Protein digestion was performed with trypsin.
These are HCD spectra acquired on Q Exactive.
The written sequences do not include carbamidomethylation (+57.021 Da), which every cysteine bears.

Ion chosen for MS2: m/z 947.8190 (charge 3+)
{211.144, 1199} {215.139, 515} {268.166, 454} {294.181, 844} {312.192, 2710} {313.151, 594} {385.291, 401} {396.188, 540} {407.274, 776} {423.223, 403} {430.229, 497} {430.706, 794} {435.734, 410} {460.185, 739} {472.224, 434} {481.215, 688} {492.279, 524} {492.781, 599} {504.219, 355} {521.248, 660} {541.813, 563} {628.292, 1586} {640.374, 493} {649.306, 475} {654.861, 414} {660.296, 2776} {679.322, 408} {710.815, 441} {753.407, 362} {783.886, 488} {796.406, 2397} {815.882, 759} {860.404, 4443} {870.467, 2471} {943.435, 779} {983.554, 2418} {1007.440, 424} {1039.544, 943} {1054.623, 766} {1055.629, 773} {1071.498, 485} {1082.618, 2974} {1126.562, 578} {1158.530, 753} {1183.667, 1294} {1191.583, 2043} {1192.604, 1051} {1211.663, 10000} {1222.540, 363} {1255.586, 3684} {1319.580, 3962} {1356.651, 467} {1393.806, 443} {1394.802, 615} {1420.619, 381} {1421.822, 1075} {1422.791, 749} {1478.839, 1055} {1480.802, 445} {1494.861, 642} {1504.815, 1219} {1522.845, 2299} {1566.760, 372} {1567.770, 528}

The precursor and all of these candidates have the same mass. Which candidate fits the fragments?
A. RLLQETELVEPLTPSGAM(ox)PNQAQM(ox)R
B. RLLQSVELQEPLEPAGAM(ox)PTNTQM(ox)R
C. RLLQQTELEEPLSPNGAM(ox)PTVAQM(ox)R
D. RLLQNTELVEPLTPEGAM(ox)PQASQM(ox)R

A fits best.

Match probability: 99%
Annotation:
- 1211.663: b10
- 860.404: y7
- 1319.580: y12
- 1255.586: y12-CH4SO
- 1082.618: b9
- 660.296: y12²⁺
- 312.192: int PLT
- 870.467: b7
- 983.554: b8
- 796.406: y7-CH4SO
- 1522.845: b13
- 628.292: y12-CH4SO²⁺
- 1183.667: a10
- 1504.815: b13-H2O
- 211.144: int PL
- 1421.822: b12
- 294.181: int PLT-H2O
- 430.706: y7²⁺
- 943.435: y8-CH4SO
- 1055.629: a9 iso1
- 1054.623: a9
- 815.882: y15²⁺
- 1158.530: y11-CH4SO
- 460.185: int PSGAM(ox)
- 521.248: y4
- 1394.802: a12 iso1
- 492.781: b8²⁺ iso1
- 313.151: int PSGA
- 541.813: b9²⁺
- 1567.770: y15-CH4SO iso1
- 492.279: b8²⁺
- 215.139: int LT
- 640.374: b5
- 783.886: y15-CH4SO²⁺
- 1071.498: y10-CH4SO
- 649.306: y5
- 1393.806: a12
- 710.815: y13²⁺
- 472.224: y8-CH4SO²⁺
- 1007.440: y8
- 654.861: b11²⁺
- 435.734: b7²⁺
- 1420.619: y13
- 1566.760: y15-CH4SO
- 1222.540: y11
- 753.407: b13-NH3²⁺
- 504.219: y8²⁺